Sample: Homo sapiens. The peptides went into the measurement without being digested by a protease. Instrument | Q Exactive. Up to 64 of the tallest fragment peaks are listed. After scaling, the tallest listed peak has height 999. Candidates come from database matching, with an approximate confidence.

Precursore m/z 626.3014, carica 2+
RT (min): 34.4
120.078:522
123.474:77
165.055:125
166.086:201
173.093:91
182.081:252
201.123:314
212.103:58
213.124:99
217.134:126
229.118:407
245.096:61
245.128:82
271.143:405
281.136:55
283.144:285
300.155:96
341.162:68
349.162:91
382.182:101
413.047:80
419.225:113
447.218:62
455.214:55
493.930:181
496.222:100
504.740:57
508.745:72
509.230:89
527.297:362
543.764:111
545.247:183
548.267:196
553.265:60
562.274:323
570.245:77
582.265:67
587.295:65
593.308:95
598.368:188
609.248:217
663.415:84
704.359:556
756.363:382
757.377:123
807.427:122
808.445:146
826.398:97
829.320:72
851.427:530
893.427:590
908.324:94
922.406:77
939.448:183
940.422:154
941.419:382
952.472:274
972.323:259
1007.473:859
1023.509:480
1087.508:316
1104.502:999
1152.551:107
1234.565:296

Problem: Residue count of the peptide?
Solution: Number of residues: 10.

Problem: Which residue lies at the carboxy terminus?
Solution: Phenylalanine, F.

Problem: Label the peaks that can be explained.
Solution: 166.086 y1 | 593.308 y5 | 756.363 y6 | 893.427 y7 | 447.218 y7(2+) | 1007.473 y8 | 1104.502 y9 | 245.128 b2 | 496.222 b4 | 543.764 b9(2+) | 1087.508 y9-17 | 341.162 b3-18 | 217.134 a2 | 349.162 internal PNH | 120.078 F immonium

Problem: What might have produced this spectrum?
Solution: FPNHYREAAF
ID confidence: 99%